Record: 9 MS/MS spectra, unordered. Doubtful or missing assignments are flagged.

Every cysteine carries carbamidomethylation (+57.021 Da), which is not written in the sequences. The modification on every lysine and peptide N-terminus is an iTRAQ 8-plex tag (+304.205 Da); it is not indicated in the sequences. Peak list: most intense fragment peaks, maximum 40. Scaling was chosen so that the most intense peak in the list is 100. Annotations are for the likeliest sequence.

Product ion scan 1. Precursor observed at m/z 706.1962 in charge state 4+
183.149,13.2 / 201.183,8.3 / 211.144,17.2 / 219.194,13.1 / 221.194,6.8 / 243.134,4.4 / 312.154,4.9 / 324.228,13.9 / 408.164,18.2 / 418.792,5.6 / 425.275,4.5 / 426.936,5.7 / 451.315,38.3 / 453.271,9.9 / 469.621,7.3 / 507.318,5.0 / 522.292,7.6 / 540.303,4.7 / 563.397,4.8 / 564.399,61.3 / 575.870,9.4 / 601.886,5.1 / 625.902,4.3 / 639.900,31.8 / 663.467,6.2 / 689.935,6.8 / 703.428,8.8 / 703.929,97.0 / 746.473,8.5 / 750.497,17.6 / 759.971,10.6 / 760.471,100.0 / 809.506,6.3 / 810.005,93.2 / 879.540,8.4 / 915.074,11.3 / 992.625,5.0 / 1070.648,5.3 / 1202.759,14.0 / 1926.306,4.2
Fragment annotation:
* 451.315 = y1 +K
* 564.399 = y2 +I
* 663.467 = y3 +V
* 750.497 = y4 +S
* 879.540 = y5 +E
* 992.625 = y6 +L
* 1202.759 = y8 +PL
* 601.886 = y8^2
* 418.792 = b2^2 +KV
* 575.870 = b5^2 +SNL
* 639.900 = b6^2 +Q
* 703.929 = b7^2 +Q
* 760.471 = b8^2 +L
* 810.005 = b9^2 +V
* 915.074 = b11^2 +PL
* 1070.648 = b14-H2O^2
* 183.149 = internal PL-CO
* 211.144 = internal PL
* 243.134 = internal LE
* 324.228 = internal PLL
* 453.271 = internal PLLE
* 540.303 = internal PLLES
Assignment: KVSNLQQLVPLLESVIK with an M+1 precursor
How sure: very high, 99%
Next best: none found
Theoretical neutral mass: 2819.7616 Da | Neutral mass: 2820.756 Da (M+1 peak) | Order not shown by the fragments: K1-V2, S3-L5, P10-L11

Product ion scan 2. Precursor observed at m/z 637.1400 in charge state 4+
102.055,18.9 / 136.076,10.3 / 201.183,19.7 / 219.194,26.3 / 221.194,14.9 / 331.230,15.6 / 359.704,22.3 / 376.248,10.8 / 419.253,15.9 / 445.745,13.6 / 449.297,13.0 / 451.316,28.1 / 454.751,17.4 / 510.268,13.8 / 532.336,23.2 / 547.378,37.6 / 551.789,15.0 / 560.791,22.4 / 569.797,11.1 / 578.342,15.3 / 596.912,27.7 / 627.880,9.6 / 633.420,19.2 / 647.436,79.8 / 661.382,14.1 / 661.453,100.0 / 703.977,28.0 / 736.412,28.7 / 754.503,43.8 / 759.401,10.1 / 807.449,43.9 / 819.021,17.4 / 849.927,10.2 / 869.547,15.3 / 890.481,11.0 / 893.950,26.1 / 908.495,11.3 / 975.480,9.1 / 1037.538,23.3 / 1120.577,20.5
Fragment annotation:
* 451.316 = y1 +K
* 661.453 = y3 +PI
* 331.230 = y3^2
* 547.378 = y4^2 +K
* 596.912 = y5^2 +V
* 647.436 = y6^2 +T
* 703.977 = y7^2 +L
* 754.503 = y8^2 +T
* 819.021 = y9^2 +E
* 869.547 = y10^2 +T
* 376.248 = b1 +A
* 578.342 = b3 +TT
* 736.412 = b5 +TG
* 807.449 = b6 +A
* 908.495 = b7 +T
* 1037.538 = b8 +E
* 661.382 = b4-H2O
* 890.481 = b7-H2O
* 1120.577 = b9-H2O
* 449.297 = a2
* 633.420 = internal TVK
* 102.055 = Imm-E
Assignment: ATTTGATETLTVKPIK with an M+1 precursor
How sure: very high, 99%
Next best: none found
Theoretical neutral mass: 2543.5302 Da | Neutral mass: 2544.531 Da (M+1 peak) | Order not shown by the fragments: T4-G5, P14-I15

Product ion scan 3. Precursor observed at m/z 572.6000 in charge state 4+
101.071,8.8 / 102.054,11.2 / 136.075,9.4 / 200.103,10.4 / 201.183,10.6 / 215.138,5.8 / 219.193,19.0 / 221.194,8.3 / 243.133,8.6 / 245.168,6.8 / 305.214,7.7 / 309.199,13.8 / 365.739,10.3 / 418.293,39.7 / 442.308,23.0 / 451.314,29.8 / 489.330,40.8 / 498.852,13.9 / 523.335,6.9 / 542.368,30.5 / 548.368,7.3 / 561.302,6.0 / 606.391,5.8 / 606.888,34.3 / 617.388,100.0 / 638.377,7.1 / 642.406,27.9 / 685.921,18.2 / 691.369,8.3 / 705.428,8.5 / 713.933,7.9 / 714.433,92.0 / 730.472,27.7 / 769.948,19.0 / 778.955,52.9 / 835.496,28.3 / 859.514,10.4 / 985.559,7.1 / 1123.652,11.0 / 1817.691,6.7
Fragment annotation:
* 451.314 = y1 +K
* 442.308 = y2^2 +K
* 498.852 = y3^2 +I
* 542.368 = y4^2 +S
* 606.888 = y5^2 +E
* 642.406 = y6^2 +A
* 685.921 = y7^2 +S
* 714.433 = y8^2 +G
* 778.955 = y9^2 +E
* 835.496 = y10^2 +L
* 418.293 = b1 +L
* 489.330 = b2 +A
* 617.388 = b3 +Q
* 730.472 = b4 +L
* 859.514 = b5 +E
* 705.428 = y8-H2O^2
* 769.948 = y9-H2O^2
* 985.559 = b7-H2O
* 200.103 = internal AQ
* 215.138 = internal LE-CO
* 243.133 = internal LE
* 101.071 = Imm-Q
* 102.054 = Imm-E
* 305.214 = tag ion
Assignment: LAQLEGSAESIKK with an M+1 precursor
How sure: very high, 99%
Next best: none found
Theoretical neutral mass: 2285.3723 Da | Neutral mass: 2286.371 Da (M+1 peak) | Order not shown by the fragments: none

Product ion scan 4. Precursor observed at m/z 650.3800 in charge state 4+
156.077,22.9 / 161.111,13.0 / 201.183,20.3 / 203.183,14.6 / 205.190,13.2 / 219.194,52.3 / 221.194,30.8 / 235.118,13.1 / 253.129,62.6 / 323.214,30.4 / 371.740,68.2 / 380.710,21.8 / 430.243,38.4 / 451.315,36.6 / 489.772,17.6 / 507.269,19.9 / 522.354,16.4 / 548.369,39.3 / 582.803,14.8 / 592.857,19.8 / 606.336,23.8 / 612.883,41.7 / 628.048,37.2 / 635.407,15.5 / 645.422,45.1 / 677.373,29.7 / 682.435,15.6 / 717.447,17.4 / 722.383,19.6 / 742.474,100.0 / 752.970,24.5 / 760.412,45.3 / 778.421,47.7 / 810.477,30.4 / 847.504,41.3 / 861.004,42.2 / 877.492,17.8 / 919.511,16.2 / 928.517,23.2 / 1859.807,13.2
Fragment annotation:
* 451.315 = y1 +K
* 548.369 = y2 +P
* 645.422 = y3 +P
* 323.214 = y3^2
* 742.474 = y4 +P
* 371.740 = y4^2
* 717.447 = y8^2
* 752.970 = y9^2 +A
* 810.477 = y10^2 +D
* 861.004 = y11^2 +T
* 507.269 = b2 +DS
* 606.336 = b3 +V
* 677.373 = b4 +A
* 778.421 = b5 +T
* 877.492 = b6 +V
* 928.517 = b13^2
* 760.412 = b5-H2O
* 919.511 = b13-H2O^2
Assignment: DSVATVTDAASKTPPPK with an M+1 precursor
How sure: very high, 99%
Next best: none found
Theoretical neutral mass: 2596.4840 Da | Neutral mass: 2597.491 Da (M+1 peak) | Order not shown by the fragments: D1-S2, A10-T13

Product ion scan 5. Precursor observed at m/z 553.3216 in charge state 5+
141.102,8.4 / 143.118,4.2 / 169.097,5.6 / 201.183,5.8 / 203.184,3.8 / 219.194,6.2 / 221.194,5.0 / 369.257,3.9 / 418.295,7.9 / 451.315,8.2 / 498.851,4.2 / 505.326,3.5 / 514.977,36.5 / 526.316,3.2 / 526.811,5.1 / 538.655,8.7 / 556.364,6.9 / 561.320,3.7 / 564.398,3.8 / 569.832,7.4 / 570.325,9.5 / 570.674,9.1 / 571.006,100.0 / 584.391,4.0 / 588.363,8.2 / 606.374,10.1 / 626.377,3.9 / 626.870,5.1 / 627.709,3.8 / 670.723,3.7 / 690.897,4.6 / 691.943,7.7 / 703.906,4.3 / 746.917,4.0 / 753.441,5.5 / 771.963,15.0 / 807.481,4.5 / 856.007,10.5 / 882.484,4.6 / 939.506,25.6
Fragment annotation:
* 584.391 = y4^2
* 771.963 = y7^2 +PYD
* 514.977 = y7^3
* 807.481 = y8^2 +A
* 538.655 = y8^3
* 856.007 = y9^2 +P
* 571.006 = y9^3
* 627.709 = y11^3 +GI
* 670.723 = y12^3 +E
* 418.295 = b1 +L
* 505.326 = b2 +S
* 606.374 = b3 +T
* 753.441 = b4 +F
* 882.484 = b5 +E
* 939.506 = b6 +G
* 588.363 = b3-H2O
* 141.102 = internal PA-CO
* 169.097 = internal PA
Assignment: LSTFEGIPAPYDKQKR
How sure: very high, 99%
Next best: none found
Theoretical neutral mass: 2761.5895 Da | Neutral mass: 2761.572 Da | Order not shown by the fragments: P10-D12, K13-R16

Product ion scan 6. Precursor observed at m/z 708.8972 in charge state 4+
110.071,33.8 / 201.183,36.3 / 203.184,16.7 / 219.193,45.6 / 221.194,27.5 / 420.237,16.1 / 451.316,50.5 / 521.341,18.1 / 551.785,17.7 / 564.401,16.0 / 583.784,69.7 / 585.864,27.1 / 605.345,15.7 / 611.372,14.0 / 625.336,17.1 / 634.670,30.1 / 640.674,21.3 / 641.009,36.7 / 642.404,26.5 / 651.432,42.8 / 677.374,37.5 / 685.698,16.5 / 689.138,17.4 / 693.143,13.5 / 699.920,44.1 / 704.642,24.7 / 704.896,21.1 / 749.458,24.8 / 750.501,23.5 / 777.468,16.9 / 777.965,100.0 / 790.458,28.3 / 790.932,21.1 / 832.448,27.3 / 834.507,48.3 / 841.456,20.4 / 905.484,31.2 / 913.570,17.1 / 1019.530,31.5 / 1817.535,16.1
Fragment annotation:
* 451.316 = y1 +K
* 564.401 = y2 +L
* 651.432 = y3 +S
* 750.501 = y4 +V
* 913.570 = y5 +Y
* 420.237 = b1 +D
* 605.345 = b5^2
* 790.932 = b8^2 +EEL
* 841.456 = b9^2 +T
* 640.674 = b11^3 +HT
* 832.448 = b9-H2O^2
* 704.642 = prec-NH3^4
* 677.374 = internal EKD
* 790.458 = internal IEKD
* 110.071 = Imm-H
* 641.009 = b11^3 13C
* 704.896 = prec-NH3^4 13C
Assignment: DIEKDEELTHTYVSLK
How sure: very high, 99%
Next best: none found
Theoretical neutral mass: 2831.5685 Da | Neutral mass: 2831.560 Da | Order not shown by the fragments: I2-D5, E6-L8, H10-T11

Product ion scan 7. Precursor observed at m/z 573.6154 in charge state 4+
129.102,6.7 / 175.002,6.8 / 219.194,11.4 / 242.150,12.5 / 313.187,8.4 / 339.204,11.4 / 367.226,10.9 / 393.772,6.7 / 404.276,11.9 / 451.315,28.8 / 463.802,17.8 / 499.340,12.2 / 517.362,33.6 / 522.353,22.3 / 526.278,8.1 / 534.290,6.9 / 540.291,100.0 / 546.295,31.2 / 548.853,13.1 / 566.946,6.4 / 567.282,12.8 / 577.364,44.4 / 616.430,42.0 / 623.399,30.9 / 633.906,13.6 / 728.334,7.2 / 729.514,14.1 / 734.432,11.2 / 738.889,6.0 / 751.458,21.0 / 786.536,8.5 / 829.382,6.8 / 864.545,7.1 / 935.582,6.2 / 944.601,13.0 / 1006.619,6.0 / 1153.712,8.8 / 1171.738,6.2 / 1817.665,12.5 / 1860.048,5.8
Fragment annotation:
* 451.315 = y1 +K
* 522.353 = y2 +A
* 623.399 = y3 +T
* 751.458 = y4 +Q
* 864.545 = y5 +I
* 935.582 = y6 +A
* 1006.619 = y7 +A
* 404.276 = b1 +V
* 517.362 = b2 +L
* 616.430 = b3 +V
* 729.514 = b4 +I
* 786.536 = b5 +G
* 944.601 = b7 +TG
* 1171.738 = b10 +VAG
* 734.432 = y4-NH3
* 367.226 = y4-H2O^2
* 1153.712 = b10-H2O
* 242.150 = internal IQ
* 313.187 = internal AIQ
Assignment: VLVIGTGVAGLAAIQTAK with an M+1 precursor
How sure: very high, 99%
Next best: none found
Theoretical neutral mass: 2289.4245 Da | Neutral mass: 2290.432 Da (M+1 peak) | Order not shown by the fragments: T6-G7, V8-G10

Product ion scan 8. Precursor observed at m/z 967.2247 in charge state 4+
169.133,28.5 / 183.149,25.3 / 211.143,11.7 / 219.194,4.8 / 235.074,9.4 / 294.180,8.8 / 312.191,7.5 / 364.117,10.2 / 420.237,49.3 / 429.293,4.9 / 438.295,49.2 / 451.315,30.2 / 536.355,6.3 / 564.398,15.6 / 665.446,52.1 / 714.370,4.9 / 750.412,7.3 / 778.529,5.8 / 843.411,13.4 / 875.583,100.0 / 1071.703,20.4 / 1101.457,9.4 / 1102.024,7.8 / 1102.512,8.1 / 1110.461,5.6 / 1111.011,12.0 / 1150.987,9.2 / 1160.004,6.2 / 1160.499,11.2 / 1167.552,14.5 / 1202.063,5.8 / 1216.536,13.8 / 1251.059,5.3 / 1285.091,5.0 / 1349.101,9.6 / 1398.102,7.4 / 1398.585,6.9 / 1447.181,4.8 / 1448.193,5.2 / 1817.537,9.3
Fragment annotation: no ion series assigned
Assignment: unassigned
Neutral mass: 3864.870 Da

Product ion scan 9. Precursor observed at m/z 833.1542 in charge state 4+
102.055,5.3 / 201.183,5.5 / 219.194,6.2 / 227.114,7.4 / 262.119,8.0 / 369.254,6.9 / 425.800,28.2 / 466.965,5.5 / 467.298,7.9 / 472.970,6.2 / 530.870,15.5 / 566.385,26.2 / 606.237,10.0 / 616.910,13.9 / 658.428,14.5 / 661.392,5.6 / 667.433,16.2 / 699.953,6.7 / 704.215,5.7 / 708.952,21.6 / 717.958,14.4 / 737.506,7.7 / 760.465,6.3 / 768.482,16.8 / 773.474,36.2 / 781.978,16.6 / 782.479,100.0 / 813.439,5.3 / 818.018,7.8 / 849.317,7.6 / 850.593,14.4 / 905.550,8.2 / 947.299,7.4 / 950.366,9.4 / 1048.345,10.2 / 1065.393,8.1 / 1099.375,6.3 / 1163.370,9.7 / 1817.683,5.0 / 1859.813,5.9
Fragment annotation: no ion series assigned
Assignment: no confident match
Neutral mass: 3328.588 Da

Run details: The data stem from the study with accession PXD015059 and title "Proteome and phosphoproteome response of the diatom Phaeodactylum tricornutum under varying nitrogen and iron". This one is from Phaeodactylum tricornutum. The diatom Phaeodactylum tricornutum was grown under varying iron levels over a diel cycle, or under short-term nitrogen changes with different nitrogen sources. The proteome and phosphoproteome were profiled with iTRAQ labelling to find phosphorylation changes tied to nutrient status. Acquisition was done on LTQ Orbitrap Velos.